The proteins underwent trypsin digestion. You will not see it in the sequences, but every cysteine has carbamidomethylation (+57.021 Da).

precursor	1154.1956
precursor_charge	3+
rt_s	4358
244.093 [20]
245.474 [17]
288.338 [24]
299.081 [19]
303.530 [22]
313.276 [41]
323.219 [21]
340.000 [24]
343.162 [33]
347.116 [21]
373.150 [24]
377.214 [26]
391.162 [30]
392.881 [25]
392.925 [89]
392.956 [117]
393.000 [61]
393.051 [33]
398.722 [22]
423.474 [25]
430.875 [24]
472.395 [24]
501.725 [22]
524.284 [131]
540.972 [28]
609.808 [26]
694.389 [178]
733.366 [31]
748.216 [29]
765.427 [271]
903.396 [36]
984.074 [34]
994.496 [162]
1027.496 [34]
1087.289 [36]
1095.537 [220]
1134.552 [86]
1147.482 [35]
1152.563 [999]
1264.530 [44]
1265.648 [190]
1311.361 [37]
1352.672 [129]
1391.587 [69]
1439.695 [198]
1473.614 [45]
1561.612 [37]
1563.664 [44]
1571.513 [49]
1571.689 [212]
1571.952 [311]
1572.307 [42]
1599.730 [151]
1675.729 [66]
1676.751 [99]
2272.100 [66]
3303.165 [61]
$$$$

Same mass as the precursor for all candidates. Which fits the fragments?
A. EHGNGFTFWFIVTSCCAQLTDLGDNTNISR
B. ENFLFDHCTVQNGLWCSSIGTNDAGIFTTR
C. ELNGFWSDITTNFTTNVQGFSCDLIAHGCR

Candidate B.

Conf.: very strong, 99%
Annotated peaks:
mz,ion
244.093,b2
347.116,internal WC
373.150,b3-H2O
377.214,y3
391.162,b3
524.284,y4
694.389,y6
765.427,y7
903.396,b7
994.496,y9
1095.537,y10
1134.552,y11-H2O
1152.563,y11
1265.648,y12
1352.672,y13
1391.587,b11
1439.695,y14
1599.730,y15
1675.729,b14